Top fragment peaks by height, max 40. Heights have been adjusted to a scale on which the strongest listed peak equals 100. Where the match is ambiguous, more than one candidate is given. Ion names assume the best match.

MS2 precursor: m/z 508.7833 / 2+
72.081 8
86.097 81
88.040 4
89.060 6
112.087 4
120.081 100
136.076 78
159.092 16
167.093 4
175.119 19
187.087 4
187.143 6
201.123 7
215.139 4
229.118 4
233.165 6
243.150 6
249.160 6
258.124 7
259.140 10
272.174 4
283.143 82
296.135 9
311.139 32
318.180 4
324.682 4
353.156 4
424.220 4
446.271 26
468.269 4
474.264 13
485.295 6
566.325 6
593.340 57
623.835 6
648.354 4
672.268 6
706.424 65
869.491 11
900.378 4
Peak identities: y1 = 175.119, y4 = 446.271, y5 = 593.340, y6 = 706.424, y7 = 869.491, b2 = 311.139, b3 = 424.220, y2-NH3 = 259.140, a2 = 283.143, int LT-CO = 187.143, int LT = 215.139, int LFG = 318.180, imm L/I = 86.097, imm R-NH3 = 112.087, imm F = 120.081, imm Y = 136.076
ID: FYLFGLTR (85%); alternatively none of these (15%)
Theoretical neutral mass: 1015.5491 Da | Precursor error: +2.9 ppm | Neutral mass: 1015.552 Da | Order not fixed by the main ion series: G5-T7

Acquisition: The sample comes from Homo sapiens. Sample details: material: extracellular vesicles from monocyte-derived macrophages. Fragmentation method: HCD.